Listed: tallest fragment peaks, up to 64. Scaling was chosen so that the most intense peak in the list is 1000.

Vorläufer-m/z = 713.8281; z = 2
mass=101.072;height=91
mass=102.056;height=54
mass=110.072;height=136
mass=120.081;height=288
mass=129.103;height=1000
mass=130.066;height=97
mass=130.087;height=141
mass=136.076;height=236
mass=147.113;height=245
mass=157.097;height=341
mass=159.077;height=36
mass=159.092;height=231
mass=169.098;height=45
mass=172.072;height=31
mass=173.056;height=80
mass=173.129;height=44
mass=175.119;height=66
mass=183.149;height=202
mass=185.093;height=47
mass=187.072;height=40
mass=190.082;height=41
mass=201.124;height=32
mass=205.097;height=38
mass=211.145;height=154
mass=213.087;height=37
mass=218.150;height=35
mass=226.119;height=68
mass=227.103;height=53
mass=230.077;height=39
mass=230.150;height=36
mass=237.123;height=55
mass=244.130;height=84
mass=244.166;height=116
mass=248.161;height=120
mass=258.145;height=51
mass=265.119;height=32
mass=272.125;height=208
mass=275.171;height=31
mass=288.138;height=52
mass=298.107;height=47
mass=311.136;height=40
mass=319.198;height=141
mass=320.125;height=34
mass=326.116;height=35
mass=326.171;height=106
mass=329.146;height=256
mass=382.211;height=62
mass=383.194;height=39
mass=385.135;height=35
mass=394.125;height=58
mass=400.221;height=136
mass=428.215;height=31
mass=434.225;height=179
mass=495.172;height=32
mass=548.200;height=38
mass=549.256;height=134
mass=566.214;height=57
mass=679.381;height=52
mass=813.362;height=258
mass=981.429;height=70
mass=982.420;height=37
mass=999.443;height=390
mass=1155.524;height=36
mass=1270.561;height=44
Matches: {"GVDGVWTYDDATK": "secure"}
Formula: C63H91N15O23 | Bond coverage: 10 of 12 | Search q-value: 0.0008 | Source protein: Immunoglobulin G-binding protein G (spg, P06654) | Protein positions: 334-346 | Species: Streptococcus sp. | Observed mass: 1425.642 Da | Cleavage: one end was not made by the enzyme | Residues the ladder does not order: G1-V2, T7-Y8
Interpreted peaks: 147.113: y1, 248.161: y2, 319.198: y3, 434.225: y4, 549.256: y5, 813.362: y7, 999.443: y8, 1155.524: y10, 1270.561: y11, 157.097: b2, 272.125: b3, 329.146: b4, 428.215: b5, 130.087: y1-NH3, 230.150: y2-H2O, 981.429: y8-H2O, 982.420: y8-NH3, 311.136: b4-H2O, 129.103: a2, 244.130: a3, 400.221: a5, 159.077: int DA-CO, 173.056: int DG, 187.072: int DA, 237.123: int TY-CO, 265.119: int TY, 394.125: int YDD, 495.172: int TYDD, 136.076: immonium Y, 159.092: immonium W

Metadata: Sample species: Homo sapiens. Protease used: trypsin. Precursors were fragmented using HCD; instrument: Q Exactive.